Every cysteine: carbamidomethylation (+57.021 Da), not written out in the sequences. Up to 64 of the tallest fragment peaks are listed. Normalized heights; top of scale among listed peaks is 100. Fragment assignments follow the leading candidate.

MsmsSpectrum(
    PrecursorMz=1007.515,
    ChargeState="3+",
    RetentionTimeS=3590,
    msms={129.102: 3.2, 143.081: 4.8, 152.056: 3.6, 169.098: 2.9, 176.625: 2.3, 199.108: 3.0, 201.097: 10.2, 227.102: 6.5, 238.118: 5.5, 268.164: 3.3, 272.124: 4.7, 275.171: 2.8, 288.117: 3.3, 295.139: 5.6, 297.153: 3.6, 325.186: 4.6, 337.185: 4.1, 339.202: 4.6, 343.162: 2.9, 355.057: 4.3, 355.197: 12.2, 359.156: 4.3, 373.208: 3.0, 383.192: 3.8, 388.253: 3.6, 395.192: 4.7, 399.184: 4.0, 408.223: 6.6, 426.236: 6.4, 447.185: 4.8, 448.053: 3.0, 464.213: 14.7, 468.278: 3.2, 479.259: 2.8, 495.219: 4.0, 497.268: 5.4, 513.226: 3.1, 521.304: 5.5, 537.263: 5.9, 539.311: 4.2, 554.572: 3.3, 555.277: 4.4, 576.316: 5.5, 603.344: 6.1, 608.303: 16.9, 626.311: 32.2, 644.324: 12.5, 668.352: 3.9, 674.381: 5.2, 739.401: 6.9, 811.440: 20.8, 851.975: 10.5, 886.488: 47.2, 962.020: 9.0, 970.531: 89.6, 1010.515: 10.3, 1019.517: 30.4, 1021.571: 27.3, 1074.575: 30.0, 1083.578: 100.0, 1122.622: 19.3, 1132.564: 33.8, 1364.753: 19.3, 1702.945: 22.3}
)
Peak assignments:
* 1083.58 = y20-H3PO4^2+
* 970.53 = y18-H3PO4^2+
* 886.49 = y16-H3PO4^2+
* 1132.56 = y20^2+
* 626.31 = b7-H2O
* 1019.52 = y18^2+
* 1021.57 = y9
* 1702.95 = y15
* 811.44 = y7
* 1364.75 = y12
* 1122.62 = y10
* 644.32 = b7
* 851.98 = y15^2+
* 1010.52 = y18-H2O^2+
* 739.40 = b8-H2O
* 227.10 = internal PE
* 603.34 = y5
* 674.38 = y6
* 143.08 = b2
* 272.12 = b3
* 395.19 = internal PEPA
* 339.20 = internal PQL
* 555.28 = b6-H2O
* 359.16 = b4
* 388.25 = y3
* 288.12 = internal AES
* 129.10 = y1-H2O
* 199.11 = internal TP
* 373.21 = internal SLTA
* 169.10 = internal PA
* 275.17 = y2
Proposed peptides:
1) AAESLTAIPEPAS(ph)PQLLETPIHASQIQK	99%
Molecular formula: C130H215N34O46P
Intensity explained: 73%
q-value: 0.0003
Species: Homo sapiens
Observed mass: 3019.523 Da
Order not shown by the fragments: L5-A7, P9-E10, P11-S13, P14-L16, L17-E18, P20-I21, S24-Q25, Q27-K28

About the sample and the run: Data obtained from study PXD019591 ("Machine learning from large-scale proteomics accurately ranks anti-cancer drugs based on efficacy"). The biological material was derived from Homo sapiens. Conditions of this sample: material: cancer cell line. The digesting enzyme was trypsin. The mass spectrometer was Q Exactive Plus.